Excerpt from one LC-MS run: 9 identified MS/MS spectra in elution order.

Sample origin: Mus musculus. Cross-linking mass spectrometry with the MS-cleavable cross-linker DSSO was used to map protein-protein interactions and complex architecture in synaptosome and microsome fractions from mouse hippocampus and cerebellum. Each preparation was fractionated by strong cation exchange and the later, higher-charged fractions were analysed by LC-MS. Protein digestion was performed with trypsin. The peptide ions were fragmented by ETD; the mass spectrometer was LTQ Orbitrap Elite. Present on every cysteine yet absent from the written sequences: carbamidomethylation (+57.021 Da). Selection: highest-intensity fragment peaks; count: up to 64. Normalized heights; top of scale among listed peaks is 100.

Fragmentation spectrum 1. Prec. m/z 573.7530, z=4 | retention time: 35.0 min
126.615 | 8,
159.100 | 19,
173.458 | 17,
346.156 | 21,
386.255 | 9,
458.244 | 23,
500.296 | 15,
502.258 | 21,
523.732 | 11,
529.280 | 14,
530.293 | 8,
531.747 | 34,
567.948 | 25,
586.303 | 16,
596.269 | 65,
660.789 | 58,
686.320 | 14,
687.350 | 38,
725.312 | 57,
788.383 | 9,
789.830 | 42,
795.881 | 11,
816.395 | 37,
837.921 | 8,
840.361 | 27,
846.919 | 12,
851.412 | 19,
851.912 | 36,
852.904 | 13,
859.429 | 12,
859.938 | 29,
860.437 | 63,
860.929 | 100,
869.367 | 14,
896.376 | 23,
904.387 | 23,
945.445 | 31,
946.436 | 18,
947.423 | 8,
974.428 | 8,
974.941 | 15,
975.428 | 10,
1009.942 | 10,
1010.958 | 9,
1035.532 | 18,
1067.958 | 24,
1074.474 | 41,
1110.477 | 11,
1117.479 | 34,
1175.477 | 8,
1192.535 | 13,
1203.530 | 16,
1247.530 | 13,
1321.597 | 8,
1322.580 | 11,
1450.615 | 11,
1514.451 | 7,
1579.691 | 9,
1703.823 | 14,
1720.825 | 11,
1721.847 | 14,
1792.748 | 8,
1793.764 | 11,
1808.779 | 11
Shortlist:
1) APCRAGTEEEEEEEEQSRR (confidence 0.90)
Mods: only the fixed ones
Observed mass: 2290.983 Da
Assigned peaks:
159.10 z1
530.29 z4
788.38 z6
523.73 z8^2
896.38 z15^2
974.43 z16^2
346.16 c3
502.26 c4
1247.53 c11
1067.96 c18^2
1792.75 z15+1
1117.48 c10-1
1793.76 z15+1+i

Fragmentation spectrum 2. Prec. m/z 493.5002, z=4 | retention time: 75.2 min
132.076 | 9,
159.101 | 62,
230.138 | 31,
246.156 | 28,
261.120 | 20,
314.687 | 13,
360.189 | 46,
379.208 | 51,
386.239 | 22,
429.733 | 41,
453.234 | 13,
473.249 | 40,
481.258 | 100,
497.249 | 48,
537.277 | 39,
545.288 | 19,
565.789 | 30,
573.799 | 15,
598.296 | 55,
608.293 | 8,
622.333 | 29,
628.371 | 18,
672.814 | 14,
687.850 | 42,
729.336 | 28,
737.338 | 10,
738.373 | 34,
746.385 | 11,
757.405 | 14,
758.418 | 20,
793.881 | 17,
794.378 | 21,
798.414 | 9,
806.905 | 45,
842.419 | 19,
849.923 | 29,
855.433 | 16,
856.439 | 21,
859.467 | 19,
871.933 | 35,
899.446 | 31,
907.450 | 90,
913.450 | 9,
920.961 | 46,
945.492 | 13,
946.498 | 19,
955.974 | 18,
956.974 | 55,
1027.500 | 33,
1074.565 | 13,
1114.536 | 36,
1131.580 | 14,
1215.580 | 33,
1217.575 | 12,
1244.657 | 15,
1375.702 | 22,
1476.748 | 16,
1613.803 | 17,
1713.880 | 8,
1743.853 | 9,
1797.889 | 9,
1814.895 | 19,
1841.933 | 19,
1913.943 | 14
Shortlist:
1) NEVHTMLGQSTEEIRAR (confidence 0.99)
Mods: none
Observed mass: 1969.972 Da
Assigned peaks:
246.16 y2
159.10 z1
230.14 z2
386.24 z3
628.37 z5
314.69 z5^2
757.41 z6
379.21 z6^2
429.73 z7^2
945.49 z8
473.25 z8^2
537.28 z9^2
565.79 z10^2
622.33 z11^2
687.85 z12^2
738.37 z13^2
806.91 z14^2
856.44 z15^2
920.96 z16^2
132.08 c1
261.12 c2
360.19 c3
497.25 c4
598.30 c5
729.34 c6
842.42 c7
899.45 c8
1027.50 c9
1114.54 c10
1215.58 c11
608.29 c11^2
672.81 c12^2
737.34 c13^2
793.88 c14^2
871.93 c15^2
907.45 c16^2
758.42 z6+1
859.47 z7+1
946.50 z8+1
1131.58 z10+1
1244.66 z11+1
1375.70 z12+1
1476.75 z13+1
1613.80 z14+1
1841.93 z16+1
794.38 c14^2+i

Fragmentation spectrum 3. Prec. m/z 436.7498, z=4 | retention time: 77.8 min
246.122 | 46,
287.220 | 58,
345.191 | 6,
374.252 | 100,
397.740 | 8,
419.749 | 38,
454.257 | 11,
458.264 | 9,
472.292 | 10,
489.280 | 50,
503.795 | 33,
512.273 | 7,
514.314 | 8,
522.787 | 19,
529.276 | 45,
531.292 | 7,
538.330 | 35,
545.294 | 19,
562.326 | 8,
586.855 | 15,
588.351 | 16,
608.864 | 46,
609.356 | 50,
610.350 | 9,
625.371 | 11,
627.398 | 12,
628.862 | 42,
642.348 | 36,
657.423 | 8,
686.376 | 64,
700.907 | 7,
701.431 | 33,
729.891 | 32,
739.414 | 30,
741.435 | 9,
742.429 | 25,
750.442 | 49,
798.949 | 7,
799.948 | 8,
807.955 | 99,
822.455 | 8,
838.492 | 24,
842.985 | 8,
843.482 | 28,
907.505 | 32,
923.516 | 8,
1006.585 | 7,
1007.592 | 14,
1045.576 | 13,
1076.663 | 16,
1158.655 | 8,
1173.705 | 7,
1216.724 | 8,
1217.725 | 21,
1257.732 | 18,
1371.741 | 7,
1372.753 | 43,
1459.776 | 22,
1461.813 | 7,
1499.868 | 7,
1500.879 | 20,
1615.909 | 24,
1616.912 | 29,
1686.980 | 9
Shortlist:
1) LRSDVIHAPLPSPVDK (confidence 0.99)
Mods: none
Observed mass: 1742.970 Da
Assigned peaks:
458.26 y4
545.29 y5
642.35 y6
246.12 z2
345.19 z3
529.28 z5
739.41 z7
907.51 z9
454.26 z9^2
522.79 z10^2
628.86 z12^2
1371.74 z13
686.38 z13^2
729.89 z14^2
287.22 c2
374.25 c3
489.28 c4
588.35 c5
701.43 c6
838.49 c7
419.75 c7^2
1006.59 c9
503.80 c9^2
1216.72 c11
608.86 c11^2
700.91 c13^2
1499.87 c14
750.44 c14^2
807.96 c15^2
1045.58 z10+1
1158.66 z11+1
1257.73 z12+1
1372.75 z13+1
1459.78 z14+1

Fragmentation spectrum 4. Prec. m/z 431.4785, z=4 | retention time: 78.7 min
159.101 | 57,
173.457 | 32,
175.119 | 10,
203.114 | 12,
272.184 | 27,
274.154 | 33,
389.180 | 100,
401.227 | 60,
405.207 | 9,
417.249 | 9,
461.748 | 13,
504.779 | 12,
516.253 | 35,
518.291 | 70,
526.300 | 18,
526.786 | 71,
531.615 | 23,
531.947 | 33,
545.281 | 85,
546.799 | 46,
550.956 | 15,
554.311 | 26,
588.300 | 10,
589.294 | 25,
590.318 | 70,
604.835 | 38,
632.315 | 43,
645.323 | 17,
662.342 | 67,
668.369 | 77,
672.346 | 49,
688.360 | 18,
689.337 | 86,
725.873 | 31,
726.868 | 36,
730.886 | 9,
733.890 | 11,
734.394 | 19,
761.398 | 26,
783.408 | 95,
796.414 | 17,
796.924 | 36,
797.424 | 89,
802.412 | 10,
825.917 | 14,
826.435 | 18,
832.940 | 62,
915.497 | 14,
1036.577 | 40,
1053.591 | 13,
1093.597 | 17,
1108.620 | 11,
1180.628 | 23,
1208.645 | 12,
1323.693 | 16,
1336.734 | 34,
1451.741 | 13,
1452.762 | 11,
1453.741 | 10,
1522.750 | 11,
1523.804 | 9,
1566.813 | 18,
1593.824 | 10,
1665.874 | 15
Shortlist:
1) GGAADRSGLIHVGDELR (confidence 0.99)
Mods: none
Observed mass: 1721.885 Da
Assigned peaks:
175.12 y1
417.25 y3
589.29 y5
688.36 y6
1108.62 y10
1665.87 y16
159.10 z1
272.18 z2
401.23 z3
516.25 z4
672.35 z6
405.21 z7^2
461.75 z8^2
518.29 z9^2
546.80 z10^2
590.32 z11^2
668.37 z12^2
725.87 z13^2
761.40 z14^2
796.92 z15^2
531.62 z15^3
203.11 c3
274.15 c4
389.18 c5
545.28 c6
632.32 c7
689.34 c8
802.41 c9
915.50 c10
526.79 c11^2
1208.65 c13
604.84 c13^2
1323.69 c14
662.34 c14^2
726.87 c15^2
783.41 c16^2
1036.58 z9+1
1093.60 z10+1
1180.63 z11+1
1336.73 z12+1
531.95 z15^3+i

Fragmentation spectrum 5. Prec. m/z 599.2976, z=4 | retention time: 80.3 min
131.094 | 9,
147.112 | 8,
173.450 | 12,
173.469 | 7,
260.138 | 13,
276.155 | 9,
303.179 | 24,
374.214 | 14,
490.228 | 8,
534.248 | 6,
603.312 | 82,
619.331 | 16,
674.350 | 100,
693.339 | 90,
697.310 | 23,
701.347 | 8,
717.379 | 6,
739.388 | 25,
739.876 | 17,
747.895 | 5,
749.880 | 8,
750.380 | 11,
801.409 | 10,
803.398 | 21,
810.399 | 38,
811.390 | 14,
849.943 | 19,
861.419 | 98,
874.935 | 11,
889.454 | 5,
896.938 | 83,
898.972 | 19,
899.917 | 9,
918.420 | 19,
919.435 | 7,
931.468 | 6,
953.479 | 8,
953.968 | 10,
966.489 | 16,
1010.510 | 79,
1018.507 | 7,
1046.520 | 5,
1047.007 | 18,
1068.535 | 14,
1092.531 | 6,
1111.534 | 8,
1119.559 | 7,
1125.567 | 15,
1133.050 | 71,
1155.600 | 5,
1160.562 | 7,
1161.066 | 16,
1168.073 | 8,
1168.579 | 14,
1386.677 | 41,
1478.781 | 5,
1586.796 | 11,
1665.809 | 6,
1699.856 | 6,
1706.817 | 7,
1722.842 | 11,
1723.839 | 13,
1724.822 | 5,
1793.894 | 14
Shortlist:
1) ERACYLSINPQKDEALETEK (confidence 0.99)
Mods: only the fixed ones
Observed mass: 2393.161 Da
Assigned peaks:
147.11 y1
276.16 y2
619.33 y5
131.09 z1
260.14 z2
490.23 z4
603.31 z5
674.35 z6
803.40 z7
918.42 z8
1046.52 z9
693.34 z12^2
749.88 z13^2
849.94 z15^2
931.47 z16^2
1047.01 z18^2
750.38 z19^3
303.18 c2
374.21 c3
534.25 c4
697.31 c5
810.40 c6
1010.51 c8
739.39 c12^2
861.42 c14^2
896.94 c15^2
953.48 c16^2
1068.54 c18^2
1133.05 c19^2
1386.68 z12+1
1586.80 z14+1

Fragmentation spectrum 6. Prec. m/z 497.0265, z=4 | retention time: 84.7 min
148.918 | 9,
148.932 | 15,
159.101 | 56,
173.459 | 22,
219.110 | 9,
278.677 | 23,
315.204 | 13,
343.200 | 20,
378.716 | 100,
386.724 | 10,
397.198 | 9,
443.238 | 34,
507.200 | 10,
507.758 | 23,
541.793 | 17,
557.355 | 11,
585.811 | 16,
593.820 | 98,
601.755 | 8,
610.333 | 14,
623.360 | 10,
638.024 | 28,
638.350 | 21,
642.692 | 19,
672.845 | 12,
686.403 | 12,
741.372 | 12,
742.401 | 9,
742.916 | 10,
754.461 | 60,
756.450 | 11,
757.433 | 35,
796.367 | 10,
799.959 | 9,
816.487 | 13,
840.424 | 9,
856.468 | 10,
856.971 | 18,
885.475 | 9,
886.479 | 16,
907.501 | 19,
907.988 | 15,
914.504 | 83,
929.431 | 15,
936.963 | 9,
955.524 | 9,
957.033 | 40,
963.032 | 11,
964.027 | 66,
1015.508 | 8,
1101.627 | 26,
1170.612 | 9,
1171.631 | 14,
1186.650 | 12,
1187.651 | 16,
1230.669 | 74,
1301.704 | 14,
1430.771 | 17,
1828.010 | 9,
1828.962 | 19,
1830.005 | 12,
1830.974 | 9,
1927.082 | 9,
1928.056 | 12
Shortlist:
1) GVTDIVITREEAEQIRR (confidence 0.99)
Mods: none
Observed mass: 1984.077 Da
Assigned peaks:
1928.06 y16
159.10 z1
315.20 z2
278.68 z4^2
343.20 z5^2
378.72 z6^2
885.48 z7
443.24 z7^2
507.76 z8^2
1170.61 z9
585.81 z9^2
742.40 z12^2
856.47 z14^2
638.02 z16^3
816.49 c8
1101.63 c10
1230.67 c11
1301.70 c12
1430.77 c13
1828.01 c16
914.50 c16^2
557.36 z4+1
757.43 z6+1
886.48 z7+1
856.97 z14^2+i

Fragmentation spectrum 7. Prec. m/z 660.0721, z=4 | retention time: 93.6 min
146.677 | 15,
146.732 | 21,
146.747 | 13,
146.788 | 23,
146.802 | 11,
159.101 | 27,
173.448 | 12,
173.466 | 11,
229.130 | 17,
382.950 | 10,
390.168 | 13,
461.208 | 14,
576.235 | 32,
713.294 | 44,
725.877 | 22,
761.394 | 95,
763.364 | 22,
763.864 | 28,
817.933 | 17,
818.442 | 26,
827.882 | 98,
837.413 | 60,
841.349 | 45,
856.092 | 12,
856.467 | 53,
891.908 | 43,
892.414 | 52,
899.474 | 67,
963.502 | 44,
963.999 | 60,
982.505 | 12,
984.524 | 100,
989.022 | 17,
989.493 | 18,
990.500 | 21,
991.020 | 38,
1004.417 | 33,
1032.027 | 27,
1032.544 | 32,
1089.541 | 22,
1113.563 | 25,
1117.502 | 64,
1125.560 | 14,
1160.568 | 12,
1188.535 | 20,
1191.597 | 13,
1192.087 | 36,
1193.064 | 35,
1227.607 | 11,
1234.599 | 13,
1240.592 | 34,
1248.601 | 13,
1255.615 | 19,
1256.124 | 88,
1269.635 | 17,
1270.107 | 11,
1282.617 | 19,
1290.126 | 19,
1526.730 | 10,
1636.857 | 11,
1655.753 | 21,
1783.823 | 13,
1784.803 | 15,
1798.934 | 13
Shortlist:
1) [-17.0265]-QQLQTTRQELSHALYQHDAACR (confidence 0.99)
Mods: cyclisation to pyroglutamate on the N-terminus
Observed mass: 2636.259 Da
Assigned peaks:
159.10 z1
390.17 z3
461.21 z4
576.24 z5
713.29 z6
841.35 z7
1004.42 z8
1117.50 z9
1188.54 z10
763.36 z13^2
827.88 z14^2
891.91 z15^2
1191.60 z20^2
1255.62 z21^2
837.41 z21^3
856.47 c7
984.52 c8
1113.56 c9
725.88 c12^2
761.39 c13^2
817.93 c14^2
899.47 c15^2
963.50 c16^2
1032.03 c17^2
1089.54 c18^2
1160.57 c20^2
1240.59 c21^2
1526.73 z13+1
1783.82 z15+1
763.86 z13^2+i
818.44 c14^2+i
892.41 z15^2+i
964.00 c16^2+i

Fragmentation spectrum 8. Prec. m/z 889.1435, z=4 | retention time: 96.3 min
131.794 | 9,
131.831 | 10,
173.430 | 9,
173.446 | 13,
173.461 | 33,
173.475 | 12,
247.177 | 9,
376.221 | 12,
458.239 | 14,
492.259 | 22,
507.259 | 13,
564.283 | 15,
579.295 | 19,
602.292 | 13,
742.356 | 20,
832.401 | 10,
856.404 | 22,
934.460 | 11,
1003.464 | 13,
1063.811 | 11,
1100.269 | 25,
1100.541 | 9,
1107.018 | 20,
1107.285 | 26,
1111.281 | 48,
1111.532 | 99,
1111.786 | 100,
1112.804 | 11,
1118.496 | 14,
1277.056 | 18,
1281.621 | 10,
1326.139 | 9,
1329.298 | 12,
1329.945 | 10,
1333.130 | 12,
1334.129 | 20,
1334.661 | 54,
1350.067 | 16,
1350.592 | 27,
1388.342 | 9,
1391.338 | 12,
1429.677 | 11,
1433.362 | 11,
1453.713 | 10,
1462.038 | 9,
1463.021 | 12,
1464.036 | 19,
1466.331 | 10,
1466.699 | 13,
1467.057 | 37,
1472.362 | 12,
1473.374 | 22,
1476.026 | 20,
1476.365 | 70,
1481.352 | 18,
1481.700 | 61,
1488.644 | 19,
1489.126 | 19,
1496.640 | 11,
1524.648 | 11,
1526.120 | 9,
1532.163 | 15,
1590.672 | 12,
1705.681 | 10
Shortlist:
1) KTEMGRFNISPDEDSSSYSSNSDFNYSYPTK (confidence 0.90)
Mods: none
Observed mass: 3552.545 Da
Assigned peaks:
492.26 z4
579.30 z5
742.36 z6
856.40 z7
1003.46 z8
1118.50 z9
1524.65 z27^2
247.18 c2
376.22 c3
507.26 c4
564.28 c5
1350.07 c24^2
1488.64 c26^2
1532.16 c27^2

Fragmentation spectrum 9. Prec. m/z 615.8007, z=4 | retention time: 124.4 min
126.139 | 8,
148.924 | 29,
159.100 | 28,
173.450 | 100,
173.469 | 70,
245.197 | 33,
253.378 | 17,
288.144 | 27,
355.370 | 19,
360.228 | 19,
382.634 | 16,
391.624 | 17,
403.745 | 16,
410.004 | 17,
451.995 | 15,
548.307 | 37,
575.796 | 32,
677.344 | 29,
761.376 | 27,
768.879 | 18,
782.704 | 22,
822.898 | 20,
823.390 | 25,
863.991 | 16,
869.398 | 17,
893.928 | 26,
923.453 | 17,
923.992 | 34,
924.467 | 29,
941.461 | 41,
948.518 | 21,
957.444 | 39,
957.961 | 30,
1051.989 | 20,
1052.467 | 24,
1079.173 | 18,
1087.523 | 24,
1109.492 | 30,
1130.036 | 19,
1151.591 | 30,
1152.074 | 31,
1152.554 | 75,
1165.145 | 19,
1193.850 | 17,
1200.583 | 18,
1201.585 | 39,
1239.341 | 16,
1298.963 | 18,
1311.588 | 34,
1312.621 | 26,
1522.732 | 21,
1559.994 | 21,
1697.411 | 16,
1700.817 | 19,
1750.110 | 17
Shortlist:
1) VKDSTEYTGPESYVAEMIRER (confidence 0.90)
Mods: none
Observed mass: 2459.174 Da
Assigned peaks:
159.10 z1
288.14 z2
575.80 z9^2
957.44 z16^2
245.20 c2
360.23 c3
548.31 c5
677.34 c6
941.46 c8
1311.59 c12
822.90 c15^2
1087.52 c19^2
1151.59 z9+1